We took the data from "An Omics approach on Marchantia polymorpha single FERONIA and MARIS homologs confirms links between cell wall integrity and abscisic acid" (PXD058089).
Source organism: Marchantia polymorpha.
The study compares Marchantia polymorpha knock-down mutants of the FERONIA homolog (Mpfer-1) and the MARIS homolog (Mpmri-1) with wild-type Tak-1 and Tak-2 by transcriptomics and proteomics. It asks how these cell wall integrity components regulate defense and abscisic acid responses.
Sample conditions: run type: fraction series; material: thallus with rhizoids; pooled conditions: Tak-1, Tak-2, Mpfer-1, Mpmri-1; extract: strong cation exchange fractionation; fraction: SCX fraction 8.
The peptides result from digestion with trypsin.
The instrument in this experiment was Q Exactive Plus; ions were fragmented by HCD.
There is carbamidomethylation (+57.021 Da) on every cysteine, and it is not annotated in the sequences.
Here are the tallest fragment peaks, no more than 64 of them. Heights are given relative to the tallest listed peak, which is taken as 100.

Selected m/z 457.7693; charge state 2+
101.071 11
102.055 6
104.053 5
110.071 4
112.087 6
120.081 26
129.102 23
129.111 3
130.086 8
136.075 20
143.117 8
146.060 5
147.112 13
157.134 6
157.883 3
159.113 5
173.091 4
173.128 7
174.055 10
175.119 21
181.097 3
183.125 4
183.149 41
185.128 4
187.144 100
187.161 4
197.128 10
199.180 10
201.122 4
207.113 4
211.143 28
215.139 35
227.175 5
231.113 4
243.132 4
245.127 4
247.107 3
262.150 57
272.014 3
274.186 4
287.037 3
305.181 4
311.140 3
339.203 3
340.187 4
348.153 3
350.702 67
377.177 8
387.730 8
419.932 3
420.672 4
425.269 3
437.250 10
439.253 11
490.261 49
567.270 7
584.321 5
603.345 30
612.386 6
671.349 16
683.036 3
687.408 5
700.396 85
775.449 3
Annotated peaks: 175.119 [y1 +R]; 262.150 [y2 +S]; 377.177 [y3 +D]; 490.261 [y4 +L]; 603.345 [y5 +L]; 700.396 [y6 +P]; 350.702 [y6(2+)]; 215.139 [b2 +TL]; 245.127 [y2-17]; 197.128 [b2-18]; 187.144 [a2]; 183.149 [int. LP-28]; 199.180 [int. LL-28]; 211.143 [int. LP]; 227.175 [int. LL]; 439.253 [int. PLLD]; 112.087 [immonium R-17]
Peptide call: TLPLLDSR (prob. 99%)
Mods: none
Theoretical neutral mass: 913.5233 Da
Precursor error: +0.8 ppm
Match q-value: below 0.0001
Precursor neutral mass: 913.524 Da
Residues the ladder does not order: T1-L2